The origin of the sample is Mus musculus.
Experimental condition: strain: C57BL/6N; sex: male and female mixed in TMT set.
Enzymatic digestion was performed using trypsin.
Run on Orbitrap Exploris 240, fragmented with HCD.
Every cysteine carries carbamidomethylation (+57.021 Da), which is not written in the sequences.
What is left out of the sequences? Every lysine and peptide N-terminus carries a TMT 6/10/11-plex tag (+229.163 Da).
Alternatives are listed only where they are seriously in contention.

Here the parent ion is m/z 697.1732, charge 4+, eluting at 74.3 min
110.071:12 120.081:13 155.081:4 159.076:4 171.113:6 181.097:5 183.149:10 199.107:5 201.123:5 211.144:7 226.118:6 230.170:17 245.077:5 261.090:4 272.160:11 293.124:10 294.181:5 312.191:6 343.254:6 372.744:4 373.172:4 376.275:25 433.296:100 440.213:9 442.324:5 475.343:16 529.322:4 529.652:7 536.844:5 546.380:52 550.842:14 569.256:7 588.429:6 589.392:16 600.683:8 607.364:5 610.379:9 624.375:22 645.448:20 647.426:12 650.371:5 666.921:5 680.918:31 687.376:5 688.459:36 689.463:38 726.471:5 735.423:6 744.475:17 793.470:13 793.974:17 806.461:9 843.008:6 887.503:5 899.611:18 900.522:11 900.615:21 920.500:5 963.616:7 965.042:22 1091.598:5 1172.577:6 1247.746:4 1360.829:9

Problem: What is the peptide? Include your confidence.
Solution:
* ILVTHGIHFLPQVDEIVVLGK 0.99

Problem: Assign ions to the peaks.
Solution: 110.071 = Imm-H; 120.081 = Imm-F; 171.113 = internal-GI; 183.149 = internal-LP-CO; 201.123 = internal-VT; 211.144 = internal-LP; 226.118 = internal-PQ; 230.170 = cleaved tag; 245.077 = internal-DE; 343.254 = b1; 376.275 = y1; 433.296 = y2; 440.213 = internal-PQVD; 529.322 = b12³⁺; 529.652 = b12³⁺ isotope; 546.380 = y3; 550.842 = b8²⁺; 569.256 = internal-PQVDE; 600.683 = b14³⁺; 624.375 = b9²⁺; 645.448 = y4; 680.918 = b10²⁺; 793.470 = b12²⁺; 793.974 = b12²⁺ isotope; 843.008 = b13²⁺; 900.522 = b14²⁺; 963.616 = b7; 965.042 = b15²⁺; 1247.746 = b9; 1360.829 = b10
Probable co-eluting peptide: IVFVPGCSVPLTIVK, charge 3, m/z 696.43; its peaks: 442.324 = b2; 475.343 = y2; 588.429 = y3; 589.392 = b3; 688.459 = b4; 899.611 = y6